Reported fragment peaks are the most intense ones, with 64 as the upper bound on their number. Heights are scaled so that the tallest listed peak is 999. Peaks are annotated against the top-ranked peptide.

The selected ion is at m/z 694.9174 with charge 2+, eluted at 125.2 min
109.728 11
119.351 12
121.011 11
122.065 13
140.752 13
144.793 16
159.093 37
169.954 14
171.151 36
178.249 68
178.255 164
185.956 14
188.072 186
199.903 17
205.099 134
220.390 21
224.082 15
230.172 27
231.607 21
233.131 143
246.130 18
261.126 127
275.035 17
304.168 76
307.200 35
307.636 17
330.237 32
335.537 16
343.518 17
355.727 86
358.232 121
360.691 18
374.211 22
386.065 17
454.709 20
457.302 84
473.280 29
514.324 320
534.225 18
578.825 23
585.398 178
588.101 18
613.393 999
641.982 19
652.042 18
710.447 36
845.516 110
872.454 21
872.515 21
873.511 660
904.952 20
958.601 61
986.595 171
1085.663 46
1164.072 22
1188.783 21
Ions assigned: 205.099 = y1, 304.168 = y2, 358.232 = b1, 457.302 = b2, 514.324 = b3, 613.393 = b4, 710.447 = b5, 873.511 = b6, 986.595 = b7, 1085.663 = b8, 330.237 = a1, 585.398 = a4, 845.516 = a6, 958.601 = a7, 233.131 = int. PY-CO, 261.126 = int. PY, 374.211 = int. PYI, 473.280 = int. VPYI, 159.093 = immonium W, 230.172 = intact tag
Candidates, best first:
1) [TMT6plex]-QVGVPYIVVW [0.99]
Formula: C66[13C]4H106N13[15N]O15; Cleavages seen: 9 of 9; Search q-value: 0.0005; From protein: Elongation factor Tu (tuf, B8G1W4); Measured neutral mass: 1387.820 Da; Peptide ends: one end was not made by the enzyme; Order taken from the database: none

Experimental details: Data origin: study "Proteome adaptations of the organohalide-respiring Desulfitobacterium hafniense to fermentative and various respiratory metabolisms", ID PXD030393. The specimen is from Desulfitobacterium hafniense DCB-2. The sample: strain: DCB-2; material: cells; extract: OFF-Gel peptide fraction; fraction: 06. The sample was digested using trypsin. Precursors were fragmented using HCD; instrument: Orbitrap Fusion Lumos.